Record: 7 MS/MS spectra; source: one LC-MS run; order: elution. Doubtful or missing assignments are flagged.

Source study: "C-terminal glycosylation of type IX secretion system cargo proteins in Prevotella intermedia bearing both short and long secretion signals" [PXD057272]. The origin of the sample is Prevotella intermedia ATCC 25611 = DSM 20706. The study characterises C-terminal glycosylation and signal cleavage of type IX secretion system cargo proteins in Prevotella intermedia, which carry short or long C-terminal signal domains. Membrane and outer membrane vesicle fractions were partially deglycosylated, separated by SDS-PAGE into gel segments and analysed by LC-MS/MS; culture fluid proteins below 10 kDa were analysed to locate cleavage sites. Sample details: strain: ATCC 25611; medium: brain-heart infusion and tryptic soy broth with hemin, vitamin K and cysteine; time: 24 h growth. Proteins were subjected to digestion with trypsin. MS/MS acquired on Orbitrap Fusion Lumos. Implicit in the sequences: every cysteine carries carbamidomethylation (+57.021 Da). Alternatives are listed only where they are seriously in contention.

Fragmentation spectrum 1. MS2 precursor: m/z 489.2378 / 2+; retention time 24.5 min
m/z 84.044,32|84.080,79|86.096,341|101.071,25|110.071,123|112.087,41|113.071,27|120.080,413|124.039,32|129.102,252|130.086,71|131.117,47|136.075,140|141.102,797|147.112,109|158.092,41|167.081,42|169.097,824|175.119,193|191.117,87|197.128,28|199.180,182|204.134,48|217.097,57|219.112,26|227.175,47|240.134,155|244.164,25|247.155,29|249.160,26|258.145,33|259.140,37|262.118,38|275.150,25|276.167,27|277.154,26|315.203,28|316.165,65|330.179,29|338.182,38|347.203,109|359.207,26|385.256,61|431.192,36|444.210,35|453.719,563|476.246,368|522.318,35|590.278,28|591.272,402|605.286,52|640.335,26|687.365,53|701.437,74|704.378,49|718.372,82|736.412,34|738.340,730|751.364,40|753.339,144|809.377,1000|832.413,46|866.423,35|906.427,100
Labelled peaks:
* 175.119 = y1 +R
* 276.167 = y2 +T
* 347.203 = y3 +A
* 476.246 = y4 +E
* 591.272 = y5 +D
* 738.340 = y6 +F
* 809.377 = y7 +A
* 906.427 = y8 +P
* 453.719 = y8^2
* 169.097 = b2 +AP
* 240.134 = b3 +A
* 158.092 = y1-NH3
* 259.140 = y2-NH3
* 330.179 = y3-NH3
* 141.102 = a2
* 191.117 = int(AF-CO)
* 219.112 = int(AF)
* 316.165 = int(PAF)
* 431.192 = int(PAFD)
* 84.044 = imm E-H2O
* 112.087 = imm R-NH3
* 120.080 = imm F
Putative peptide: APAFDEATR
Probability: 99%

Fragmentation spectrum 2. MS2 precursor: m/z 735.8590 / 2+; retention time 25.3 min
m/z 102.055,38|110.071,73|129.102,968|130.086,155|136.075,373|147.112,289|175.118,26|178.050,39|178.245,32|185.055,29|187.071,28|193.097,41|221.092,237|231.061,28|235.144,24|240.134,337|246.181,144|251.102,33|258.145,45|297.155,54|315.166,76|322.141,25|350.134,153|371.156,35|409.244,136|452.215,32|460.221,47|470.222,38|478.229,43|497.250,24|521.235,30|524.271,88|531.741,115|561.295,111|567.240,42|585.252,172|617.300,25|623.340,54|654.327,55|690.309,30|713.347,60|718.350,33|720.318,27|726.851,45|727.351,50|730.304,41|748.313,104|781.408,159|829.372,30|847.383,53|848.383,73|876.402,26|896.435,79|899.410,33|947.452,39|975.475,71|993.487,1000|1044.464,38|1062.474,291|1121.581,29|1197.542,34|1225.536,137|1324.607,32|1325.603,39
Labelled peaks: no ion series assigned
Putative peptide: not identified

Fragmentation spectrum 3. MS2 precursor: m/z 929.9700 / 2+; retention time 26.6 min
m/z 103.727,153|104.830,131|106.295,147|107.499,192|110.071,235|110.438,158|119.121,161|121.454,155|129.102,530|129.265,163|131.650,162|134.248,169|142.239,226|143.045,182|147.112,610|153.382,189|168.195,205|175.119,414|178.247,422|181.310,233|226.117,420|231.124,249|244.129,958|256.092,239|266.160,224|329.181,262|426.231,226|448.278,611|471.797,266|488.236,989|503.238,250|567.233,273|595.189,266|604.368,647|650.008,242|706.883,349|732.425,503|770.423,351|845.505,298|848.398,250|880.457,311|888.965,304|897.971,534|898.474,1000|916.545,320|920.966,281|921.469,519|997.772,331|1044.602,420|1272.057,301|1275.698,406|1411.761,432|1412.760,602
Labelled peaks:
* 147.112 = y1 +K
* 448.278 = y4 +STL
* 604.368 = y6 +GV
* 732.425 = y7 +Q
* 845.505 = y8 +L
* 916.545 = y9 +A
* 1044.602 = y10 +Q
* 1411.761 = y13 +HTE
* 770.423 = y14^2 +K
* 129.102 = y1-H2O
* 256.092 = b3-CH4SO
* 567.233 = b5-H2O
* 848.398 = b16-NH3^2
* 897.971 = parent-CH4SO^2
* 920.966 = parent-H2O^2
* 921.469 = parent-NH3^2
* 226.117 = int(GVS-H2O)
* 244.129 = int(GVS)
* 110.071 = imm H
* 898.474 = parent-CH4SO^2+i
* 1412.760 = y13+i
Putative peptide: GM[Oxidation]N[Deamidated]KHTEQALQGVSTLK
Probability: 85%
Alternatives: GM[Oxidation]NKHTEQ[Deamidated]ALQGVSTLK [5%]

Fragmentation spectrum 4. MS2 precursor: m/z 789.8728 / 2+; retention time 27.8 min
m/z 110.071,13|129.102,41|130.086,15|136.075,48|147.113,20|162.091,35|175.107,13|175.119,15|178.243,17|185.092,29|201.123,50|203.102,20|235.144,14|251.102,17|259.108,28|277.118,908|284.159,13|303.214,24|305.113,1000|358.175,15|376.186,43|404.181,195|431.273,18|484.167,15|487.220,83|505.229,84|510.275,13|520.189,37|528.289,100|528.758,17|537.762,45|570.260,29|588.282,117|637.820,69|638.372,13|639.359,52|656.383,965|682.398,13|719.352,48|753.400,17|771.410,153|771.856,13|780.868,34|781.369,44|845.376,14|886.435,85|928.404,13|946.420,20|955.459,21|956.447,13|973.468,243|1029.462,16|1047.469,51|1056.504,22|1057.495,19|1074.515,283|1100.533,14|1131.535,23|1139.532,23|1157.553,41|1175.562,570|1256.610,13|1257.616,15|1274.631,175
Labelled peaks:
* 147.113 = y1 +K
* 303.214 = y2 +R
* 431.273 = y3 +Q
* 656.383 = y5 +PQ
* 771.410 = y6 +D
* 886.435 = y7 +D
* 973.468 = y8 +S
* 1074.515 = y9 +T
* 537.762 = y9^2
* 1175.562 = y10 +T
* 588.282 = y10^2
* 1274.631 = y11 +V
* 637.820 = y11^2
* 719.352 = y12^2 +Y
* 305.113 = b2 +[Delta:H(2)C(2)]-DY
* 404.181 = b3 +V
* 505.229 = b4 +T
* 129.102 = y1-H2O
* 130.086 = y1-NH3
* 639.359 = y5-NH3
* 753.400 = y6-H2O
* 955.459 = y8-H2O
* 956.447 = y8-NH3
* 1056.504 = y9-H2O
* 1057.495 = y9-NH3
* 528.758 = y9-H2O^2
* 1157.553 = y10-H2O
* 1256.610 = y11-H2O
* 1257.616 = y11-NH3
* 487.220 = b4-H2O
* 277.118 = a2
* 376.186 = a3
* 780.868 = parent-H2O^2
* 175.107 = int(TT-CO)
* 185.092 = int(TT-H2O)
* 201.123 = int(VT)
* 203.102 = int(TT)
* 510.275 = int(PQQR)
* 136.075 = imm Y
* 781.369 = parent-H2O^2+i
Putative peptide: [Delta:H(2)C(2)]-DYVTTSDDPQQRK
Probability: 85%

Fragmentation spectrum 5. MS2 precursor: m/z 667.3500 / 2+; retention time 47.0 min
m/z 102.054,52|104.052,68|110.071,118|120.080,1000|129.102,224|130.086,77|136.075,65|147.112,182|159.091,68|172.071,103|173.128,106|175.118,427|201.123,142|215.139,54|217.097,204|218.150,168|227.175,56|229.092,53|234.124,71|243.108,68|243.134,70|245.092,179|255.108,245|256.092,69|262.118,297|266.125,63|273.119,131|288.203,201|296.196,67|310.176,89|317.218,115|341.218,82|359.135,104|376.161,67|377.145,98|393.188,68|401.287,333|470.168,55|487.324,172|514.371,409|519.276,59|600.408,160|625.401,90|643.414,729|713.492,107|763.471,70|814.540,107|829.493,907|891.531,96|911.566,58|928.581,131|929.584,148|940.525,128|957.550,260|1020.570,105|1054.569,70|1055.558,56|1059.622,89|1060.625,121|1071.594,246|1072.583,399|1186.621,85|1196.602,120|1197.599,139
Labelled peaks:
* 175.118 = y1 +R
* 288.203 = y2 +I
* 401.287 = y3 +I
* 514.371 = y4 +I
* 643.414 = y5 +E
* 829.493 = y6 +W
* 957.550 = y7 +Q
* 1072.583 = y8 +N[Deamidated]
* 1186.621 = y9 +N
* 262.118 = b2 +FN
* 377.145 = b3 +N[Deamidated]
* 625.401 = y5-H2O
* 940.525 = y7-NH3
* 1054.569 = y8-H2O
* 1055.558 = y8-NH3
* 245.092 = b2-NH3
* 359.135 = b3-H2O
* 234.124 = a2
* 215.139 = int(EI-CO)
* 227.175 = int(II)
* 243.134 = int(EI)
* 102.054 = imm E
* 120.080 = imm F
* 159.091 = imm W
Putative peptide: FNN[Deamidated]QWEIIIR
Probability: 98%

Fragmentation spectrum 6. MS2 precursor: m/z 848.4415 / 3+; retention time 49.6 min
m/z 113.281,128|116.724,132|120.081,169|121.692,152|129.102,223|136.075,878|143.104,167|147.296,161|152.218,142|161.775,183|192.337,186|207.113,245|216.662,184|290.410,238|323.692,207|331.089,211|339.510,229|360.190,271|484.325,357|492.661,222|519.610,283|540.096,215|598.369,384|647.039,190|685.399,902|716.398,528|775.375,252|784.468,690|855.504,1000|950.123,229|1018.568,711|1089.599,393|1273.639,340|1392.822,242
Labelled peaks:
* 484.325 = y4
* 598.369 = y5 +N
* 685.399 = y6 +S
* 855.504 = y8 +VA
* 1018.568 = y9 +Y
* 1089.599 = y10 +A
* 716.398 = b6
* 1273.639 = b11-H2O
* 360.190 = int(PYV)
* 136.075 = imm Y
Putative peptide: DIKPYVPVDYTYAYVASNPIVR
Probability: 85%
Alternatives: DIKPYVPVDYTYAYAVSNPIVR [5%]
These differ by one swap of neighbours.

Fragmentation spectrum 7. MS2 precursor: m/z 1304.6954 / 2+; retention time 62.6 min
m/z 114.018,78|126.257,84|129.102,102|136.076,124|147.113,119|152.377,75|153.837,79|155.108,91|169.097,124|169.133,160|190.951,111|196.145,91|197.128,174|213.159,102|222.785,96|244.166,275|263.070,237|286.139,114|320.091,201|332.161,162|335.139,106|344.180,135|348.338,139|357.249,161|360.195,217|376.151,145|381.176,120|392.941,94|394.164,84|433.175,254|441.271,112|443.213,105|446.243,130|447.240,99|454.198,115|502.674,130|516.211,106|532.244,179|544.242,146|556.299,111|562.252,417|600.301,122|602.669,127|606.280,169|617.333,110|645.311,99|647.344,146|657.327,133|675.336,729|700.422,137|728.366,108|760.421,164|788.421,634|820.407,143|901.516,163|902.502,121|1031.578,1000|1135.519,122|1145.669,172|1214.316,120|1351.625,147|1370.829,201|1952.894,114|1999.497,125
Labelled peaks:
* 147.113 = y1 +K
* 244.166 = y2 +P
* 357.249 = y3 +L
* 700.422 = y6 +SE[Methyl]I
* 1031.578 = y9 +PAY
* 1370.829 = y12 +LLI
* 213.159 = b2 +IV
* 360.195 = b3 +M[Oxidation]
* 532.244 = b5 +DG
* 129.102 = y1-H2O
* 728.366 = b7-H2O
* 286.139 = int(DGL)
* 320.091 = int(M[Oxidation]DG)
* 332.161 = int(PAY)
* 344.180 = int(SE[Methyl]I)
* 433.175 = int(M[Oxidation]DGL)
* 441.271 = int(DVLL)
* 443.213 = int(DDVL)
* 562.252 = int(PAYSE[Methyl])
* 675.336 = int(PAYSE[Methyl]I)
* 136.076 = imm Y
Putative peptide: IVM[Oxidation]DGLTYDDVLLIPAYSE[Methyl]ILPK
Probability: 40%